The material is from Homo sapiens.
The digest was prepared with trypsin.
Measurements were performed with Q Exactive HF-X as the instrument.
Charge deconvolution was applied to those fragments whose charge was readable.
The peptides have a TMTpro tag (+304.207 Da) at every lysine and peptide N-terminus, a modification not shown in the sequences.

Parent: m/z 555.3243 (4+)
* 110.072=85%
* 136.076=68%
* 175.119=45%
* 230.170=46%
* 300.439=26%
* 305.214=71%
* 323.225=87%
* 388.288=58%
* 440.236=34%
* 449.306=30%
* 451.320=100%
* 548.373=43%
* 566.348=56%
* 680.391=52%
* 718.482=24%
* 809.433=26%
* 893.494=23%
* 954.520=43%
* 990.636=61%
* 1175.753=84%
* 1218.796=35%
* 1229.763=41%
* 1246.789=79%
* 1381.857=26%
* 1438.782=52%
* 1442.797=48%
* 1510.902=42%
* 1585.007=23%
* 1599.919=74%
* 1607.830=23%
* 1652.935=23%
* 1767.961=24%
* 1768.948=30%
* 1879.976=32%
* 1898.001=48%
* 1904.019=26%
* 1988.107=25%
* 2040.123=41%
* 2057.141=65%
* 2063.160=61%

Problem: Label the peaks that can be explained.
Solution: y1 451.32, y2 566.35, y3 680.39, y4 809.43, b5 1175.75, b6 1246.79, b9 1652.94, b10 1767.96, b3-NH3 990.64, b6-NH3 1229.76, a6 1218.80, imm Y 136.08, whole tag 305.21

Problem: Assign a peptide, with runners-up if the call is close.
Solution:
  RKNPAAYENDK [99%]

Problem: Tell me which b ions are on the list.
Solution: b5, b6, b9 and b10.

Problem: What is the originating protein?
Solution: Cytochrome b-c1 complex subunit 8 (UQCRQ, O14949), residues 72 to 82.

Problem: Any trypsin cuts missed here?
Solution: Number missed: 2, directly after R1 and K2.

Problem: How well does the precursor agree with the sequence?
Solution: theoretical_mz=555.3245; error=-0.3 ppm.